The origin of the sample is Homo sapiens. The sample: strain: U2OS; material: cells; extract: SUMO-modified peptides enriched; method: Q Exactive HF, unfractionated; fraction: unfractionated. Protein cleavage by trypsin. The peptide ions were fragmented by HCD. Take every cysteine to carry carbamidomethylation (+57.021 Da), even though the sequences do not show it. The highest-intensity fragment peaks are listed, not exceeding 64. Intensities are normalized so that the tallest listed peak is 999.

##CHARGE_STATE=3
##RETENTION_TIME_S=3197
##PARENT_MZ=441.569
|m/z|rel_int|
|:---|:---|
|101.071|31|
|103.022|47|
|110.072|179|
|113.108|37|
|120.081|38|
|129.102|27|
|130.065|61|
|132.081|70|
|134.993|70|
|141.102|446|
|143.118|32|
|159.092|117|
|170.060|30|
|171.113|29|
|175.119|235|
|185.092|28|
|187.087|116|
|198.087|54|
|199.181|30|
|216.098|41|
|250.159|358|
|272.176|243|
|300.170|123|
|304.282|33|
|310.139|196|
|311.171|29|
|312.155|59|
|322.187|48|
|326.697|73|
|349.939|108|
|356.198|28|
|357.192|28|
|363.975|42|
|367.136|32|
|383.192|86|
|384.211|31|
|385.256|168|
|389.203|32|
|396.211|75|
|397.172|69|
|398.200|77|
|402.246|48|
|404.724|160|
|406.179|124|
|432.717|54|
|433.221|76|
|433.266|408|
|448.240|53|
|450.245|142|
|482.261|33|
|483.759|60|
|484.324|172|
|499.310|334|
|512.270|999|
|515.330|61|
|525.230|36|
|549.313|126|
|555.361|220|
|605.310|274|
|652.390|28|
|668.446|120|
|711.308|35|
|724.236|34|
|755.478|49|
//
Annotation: 175.119 (y1 +R), 499.310 (y4 +PAR), 250.159 (y4^2+), 356.198 (y6^2+ +PD), 404.724 (y7^2+ +P), 448.240 (y8^2+ +S), 483.759 (y9^2+ +A), 512.270 (y10^2+ +G), 605.310 (y11^2+ +W), 300.170 (b2 +LW), 357.192 (b3 +G), 396.211 (y7-NH3^2+), 272.176 (a2), 185.092 (internal SP), 198.087 (internal GAS-H2O), 216.098 (internal GAS), 310.139 (internal PPD), 397.172 (internal SPPD), 159.092 (immonium W)
Putative peptide: LWGASPPDPARR
Assignment confidence: 99%
Modified residues: none
Calculated mass: 1321.6891 Da
Bonds covered: 8 of 11
From protein: SH3 and multiple ankyrin repeat domains protein 1 (SHANK1, Q9Y566)
Organism: Homo sapiens